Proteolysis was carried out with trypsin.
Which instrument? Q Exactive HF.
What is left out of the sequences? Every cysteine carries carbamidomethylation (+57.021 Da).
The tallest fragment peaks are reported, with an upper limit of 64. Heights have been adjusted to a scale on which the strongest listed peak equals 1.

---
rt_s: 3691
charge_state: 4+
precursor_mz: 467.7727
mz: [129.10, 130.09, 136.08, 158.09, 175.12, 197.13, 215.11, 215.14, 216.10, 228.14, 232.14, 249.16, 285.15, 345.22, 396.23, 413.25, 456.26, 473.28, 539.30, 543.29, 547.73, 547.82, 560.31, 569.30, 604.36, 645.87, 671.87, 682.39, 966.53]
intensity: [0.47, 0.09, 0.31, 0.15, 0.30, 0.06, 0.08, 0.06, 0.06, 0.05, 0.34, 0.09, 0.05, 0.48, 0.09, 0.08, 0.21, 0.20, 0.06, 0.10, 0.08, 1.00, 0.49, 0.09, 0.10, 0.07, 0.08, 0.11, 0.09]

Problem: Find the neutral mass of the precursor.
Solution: Result 1867.062 Da; calc: (m/z − 1.00728) × 4.

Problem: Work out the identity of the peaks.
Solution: y1-NH3 158.09 | y1 175.12 | IT-H2O internal 197.13 | y2-NH3 215.11 | IT internal 215.14 | SQ internal 216.10 | y2 232.14 | GNL internal 285.15 | y3 345.22 | b4-NH3 396.23 | b4 413.25 | y4-NH3 456.26 | y4 473.28 | b10-NH3++ 539.30 | y5-NH3 543.29 | b10++ 547.82 | y5 560.31 | b11++ 604.36 | b12-H2O++ 645.87 | y12++ 671.87

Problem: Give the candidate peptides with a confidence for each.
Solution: KGNLLSLRPDITSQIGR, probability 99%

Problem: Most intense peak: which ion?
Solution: Ion: b10++. m/z: 547.82. Corresponds to the first 10 residues (KGNLLSLRPD), charge 2+.

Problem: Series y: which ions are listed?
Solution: y1, y2, y3, y4, y5 and y12.

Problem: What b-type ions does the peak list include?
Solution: b4, b10 and b11.

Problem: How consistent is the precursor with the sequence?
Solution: theoretical_mz=467.7733; error=-1.2 ppm.